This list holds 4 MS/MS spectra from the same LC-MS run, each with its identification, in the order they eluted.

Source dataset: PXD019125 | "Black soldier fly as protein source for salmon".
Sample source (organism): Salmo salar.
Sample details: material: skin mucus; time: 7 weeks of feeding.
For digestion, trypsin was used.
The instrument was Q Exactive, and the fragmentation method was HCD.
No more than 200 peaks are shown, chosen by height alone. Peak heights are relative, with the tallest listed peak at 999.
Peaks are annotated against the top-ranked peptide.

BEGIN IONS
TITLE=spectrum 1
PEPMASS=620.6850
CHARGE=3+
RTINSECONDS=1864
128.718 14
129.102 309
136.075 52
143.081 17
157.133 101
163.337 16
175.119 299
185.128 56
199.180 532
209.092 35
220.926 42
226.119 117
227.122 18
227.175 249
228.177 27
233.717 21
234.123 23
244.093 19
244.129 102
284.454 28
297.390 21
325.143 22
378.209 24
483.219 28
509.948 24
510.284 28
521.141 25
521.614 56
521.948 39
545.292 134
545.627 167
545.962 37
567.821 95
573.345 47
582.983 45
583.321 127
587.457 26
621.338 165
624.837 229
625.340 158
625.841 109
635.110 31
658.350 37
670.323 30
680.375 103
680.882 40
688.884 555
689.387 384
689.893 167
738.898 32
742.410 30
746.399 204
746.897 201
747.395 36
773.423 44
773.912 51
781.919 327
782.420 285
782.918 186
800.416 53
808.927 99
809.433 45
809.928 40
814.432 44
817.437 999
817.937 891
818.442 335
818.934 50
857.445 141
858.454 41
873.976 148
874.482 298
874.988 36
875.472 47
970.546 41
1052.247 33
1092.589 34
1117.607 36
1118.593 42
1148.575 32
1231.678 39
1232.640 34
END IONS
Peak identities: y1 +R at 175.12, y4 +ELR at 573.35, y6 +AE at 773.42, y7 +T at 874.48, y9 2+ +FI at 567.82, y10 2+ +N at 624.84, y11 2+ +K at 688.88, y12 2+ +D at 746.40, y13 2+ +A at 781.92, y13 3+ at 521.61, y14 2+ +A at 817.44, y14 3+ at 545.29, y15 2+ +L at 873.98, b2 +IL at 227.18, y6-H2O 2+ at 378.21, y7-NH3 at 857.45, y9-NH3 at 1117.61, y11-NH3 2+ at 680.38, y14-NH3 2+ at 808.93, a2 at 199.18, int AA at 143.08, int LA-CO at 157.13, int LA at 185.13, int DK at 244.13, b2 M+1 at 228.18, y13 3+ M+1 at 521.95, y14 3+ M+1 at 545.63, y14 3+ M+2 at 545.96, y10 2+ M+1 at 625.34, y10 2+ M+2 at 625.84, y11-NH3 2+ M+1 at 680.88, y11 2+ M+1 at 689.39, y11 2+ M+2 at 689.89, y12 2+ M+1 at 746.90, y12 2+ M+2 at 747.40, y13 2+ M+1 at 782.42, y13 2+ M+2 at 782.92, y14-NH3 2+ M+1 at 809.43, y14-NH3 2+ M+2 at 809.93, y14 2+ M+1 at 817.94, y14 2+ M+2 at 818.44, y7-NH3 M+1 at 858.45
Match: ILAADKNFITAEELRR
Match confidence: secure, 99%
Error: +3.6 ppm; Matched intensity: 81%; Backbone bonds with an ion: 11 of 15; Neutral mass: 1859.033 Da; Stretches of unproven order: F8-I9, A11-E12, E13-R15

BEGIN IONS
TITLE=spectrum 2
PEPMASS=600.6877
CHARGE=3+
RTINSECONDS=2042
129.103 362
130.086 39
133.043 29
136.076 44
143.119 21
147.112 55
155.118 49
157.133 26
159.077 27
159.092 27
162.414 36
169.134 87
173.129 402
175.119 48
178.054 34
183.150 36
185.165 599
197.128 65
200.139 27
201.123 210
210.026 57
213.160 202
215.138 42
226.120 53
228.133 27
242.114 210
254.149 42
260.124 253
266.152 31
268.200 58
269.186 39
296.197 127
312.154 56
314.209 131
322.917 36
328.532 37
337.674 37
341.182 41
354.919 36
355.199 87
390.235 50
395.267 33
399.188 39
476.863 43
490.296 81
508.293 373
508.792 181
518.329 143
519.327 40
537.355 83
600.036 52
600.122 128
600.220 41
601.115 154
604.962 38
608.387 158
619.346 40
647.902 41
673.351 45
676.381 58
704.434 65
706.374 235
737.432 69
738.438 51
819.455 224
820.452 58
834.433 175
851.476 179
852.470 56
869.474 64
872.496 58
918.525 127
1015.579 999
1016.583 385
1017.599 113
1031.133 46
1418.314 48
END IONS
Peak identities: y1 +K at 147.11, y4 +GSV at 390.24, y5 +K at 518.33, y7 +SV at 704.43, y8 +D at 819.46, y9 +V at 918.53, y10 +P at 1015.58, y10 2+ at 508.29, b2 +VL at 213.16, b3 +T at 314.21, y1-H2O at 129.10, y1-NH3 at 130.09, b3-H2O at 296.20, b4-H2O at 395.27, a2 at 185.17, int TG at 159.08, int PV-CO at 169.13, int TV-CO at 173.13, int PV at 197.13, int TV at 201.12, int LT at 215.14, int TGT-H2O at 242.11, int TGT at 260.12, int PVD at 312.15, int PVDS at 399.19, y10 2+ M+1 at 508.79, y5 M+1 at 519.33, y8 M+1 at 820.45, y10 M+1 at 1016.58
Match: VLTVTGTLPVDSVKGSVK
Match confidence: secure, 99%
Error: +0.5 ppm; Matched intensity: 65%; Backbone bonds with an ion: 9 of 17; Neutral mass: 1799.041 Da; Stretches of unproven order: V1-L2, V4-L8, S12-V13, G15-V17

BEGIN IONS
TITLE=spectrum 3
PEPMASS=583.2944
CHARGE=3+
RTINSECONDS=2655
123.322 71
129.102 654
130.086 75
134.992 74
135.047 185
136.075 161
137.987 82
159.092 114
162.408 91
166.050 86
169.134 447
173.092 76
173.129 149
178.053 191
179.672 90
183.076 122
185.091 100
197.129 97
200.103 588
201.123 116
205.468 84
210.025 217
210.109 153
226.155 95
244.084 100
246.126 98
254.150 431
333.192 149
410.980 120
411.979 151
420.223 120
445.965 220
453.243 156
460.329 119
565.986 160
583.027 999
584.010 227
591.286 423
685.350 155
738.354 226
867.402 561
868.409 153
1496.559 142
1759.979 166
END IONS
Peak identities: y2 +WK at 333.19, y3 +S at 420.22, y5 +GN at 591.29, y6 +F at 738.35, y7 +E at 867.40, b2 +AQ at 200.10, b7 at 685.35, y1-H2O at 129.10, y1-NH3 at 130.09, b2-NH3 at 183.08, b5-H2O at 453.24, imm. W at 159.09, y7 M+1 at 868.41
Match: AQATVVDPVEFGNSWK
Match confidence: probable, 90%
Error: +2.1 ppm; Matched intensity: 39%; Backbone bonds with an ion: 7 of 15; Neutral mass: 1746.861 Da; Stretches of unproven order: A1-Q2, A3-D7, P8-V9, G12-N13, W15-K16

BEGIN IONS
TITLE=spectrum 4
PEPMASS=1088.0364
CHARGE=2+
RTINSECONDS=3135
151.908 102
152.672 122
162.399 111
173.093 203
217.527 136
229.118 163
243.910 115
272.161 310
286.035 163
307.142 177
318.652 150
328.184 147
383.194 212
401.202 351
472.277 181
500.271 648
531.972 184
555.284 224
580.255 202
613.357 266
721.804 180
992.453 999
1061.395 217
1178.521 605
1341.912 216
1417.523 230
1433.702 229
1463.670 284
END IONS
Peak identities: y2 +C(cam)K at 307.14, y5 +AAM at 580.26, y9 at 992.45, y11 +GE at 1178.52, y14 +ADV at 1463.67, b2 +TA at 173.09, b3 +V at 272.16, b4 +E at 401.20, b5 +V at 500.27, b6 +I at 613.36, b4-H2O at 383.19, a5 at 472.28, int VE at 229.12, int VEV at 328.18
Match: TAVEVIVADVGEPDSLAAMC(cam)K
Match confidence: secure, 99%
Error: -0.8 ppm; Matched intensity: 67%; Backbone bonds with an ion: 10 of 20; Neutral mass: 2174.058 Da; Stretches of unproven order: T1-A2, A8-V10, G11-E12, P13-L16, A17-M19, C20-K21